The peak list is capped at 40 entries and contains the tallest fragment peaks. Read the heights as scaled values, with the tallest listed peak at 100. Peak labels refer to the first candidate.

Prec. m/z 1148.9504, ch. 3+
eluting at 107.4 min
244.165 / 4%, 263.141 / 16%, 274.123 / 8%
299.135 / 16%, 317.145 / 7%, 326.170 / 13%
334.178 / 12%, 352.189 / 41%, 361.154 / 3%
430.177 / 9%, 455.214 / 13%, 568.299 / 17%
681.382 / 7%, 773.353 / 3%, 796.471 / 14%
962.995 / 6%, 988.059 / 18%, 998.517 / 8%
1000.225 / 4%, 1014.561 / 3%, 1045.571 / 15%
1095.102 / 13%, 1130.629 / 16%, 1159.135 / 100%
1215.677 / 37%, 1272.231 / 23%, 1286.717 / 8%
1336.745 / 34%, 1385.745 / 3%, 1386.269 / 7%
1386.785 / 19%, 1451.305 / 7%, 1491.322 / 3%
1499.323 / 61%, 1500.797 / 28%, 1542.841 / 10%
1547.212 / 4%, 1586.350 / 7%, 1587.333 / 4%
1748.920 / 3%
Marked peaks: {"274.123": "b3", "326.170": "int. PEV", "361.154": "b4", "430.177": "b5-H2O", "455.214": "int. PEVE", "568.299": "int. PEVEL", "681.382": "int. PEVELI", "773.353": "b8", "796.471": "y8", "988.059": "y20++", "1045.571": "y21++", "1095.102": "y22++", "1130.629": "y23++", "1159.135": "y24++", "1215.677": "y25++", "1272.231": "y26++", "1336.745": "y27++", "1386.269": "y28++", "1499.323": "y30++", "1542.841": "y31++", "1586.350": "y32++", "1587.333": "b33++"}
Sequence: AAMSSPEVELIGAVDVQSGLVGRPLGDVLGSPAPR, 0.90
Molecular formula: C149H250N42O49S; Theoretical neutral mass: 3443.8083 Da; Protein match: Uncharacterized protein (MXAN_4674, Q1D3D3); Position in protein: 18-52; Protein's organism: Myxococcus xanthus; Residues whose order the peaks leave open: A1-M3, P6-E7, V16-D27, V28-A33, P34-R35

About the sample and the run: Organism(s): Myxococcus xanthus DK 1622. Sample conditions: strain: DK1622 derivative. Protein digestion was performed with trypsin. These spectra were measured on Q Exactive.